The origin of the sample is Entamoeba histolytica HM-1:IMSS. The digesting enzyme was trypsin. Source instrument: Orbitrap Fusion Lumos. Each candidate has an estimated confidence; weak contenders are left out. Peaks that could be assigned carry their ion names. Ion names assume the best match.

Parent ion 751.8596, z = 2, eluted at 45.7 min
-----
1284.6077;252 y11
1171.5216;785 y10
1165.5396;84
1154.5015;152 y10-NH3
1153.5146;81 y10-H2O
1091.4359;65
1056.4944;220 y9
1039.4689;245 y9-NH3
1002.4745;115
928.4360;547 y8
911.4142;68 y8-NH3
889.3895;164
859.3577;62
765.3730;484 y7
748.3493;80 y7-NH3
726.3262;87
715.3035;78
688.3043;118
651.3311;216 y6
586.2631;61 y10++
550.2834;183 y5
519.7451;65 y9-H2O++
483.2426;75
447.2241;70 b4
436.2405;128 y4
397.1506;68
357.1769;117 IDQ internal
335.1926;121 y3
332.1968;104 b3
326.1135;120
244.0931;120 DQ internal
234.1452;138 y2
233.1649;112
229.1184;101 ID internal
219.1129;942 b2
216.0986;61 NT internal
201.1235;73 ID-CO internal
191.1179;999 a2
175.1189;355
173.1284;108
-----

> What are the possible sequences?
AFIDQYNTNTTSK
Certainty: secure
Also possible: -

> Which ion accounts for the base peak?
It is a2 at m/z 191.1179: the first 2 residues (AF), charge 1+, minus CO.

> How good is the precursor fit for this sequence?
The theoretical m/z is 751.8597, which gives an error of -0.2 ppm.

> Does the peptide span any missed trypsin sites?
No, none.

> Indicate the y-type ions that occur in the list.
y2, y3, y4, y5, y6, y7, y8, y9, y10 and y11.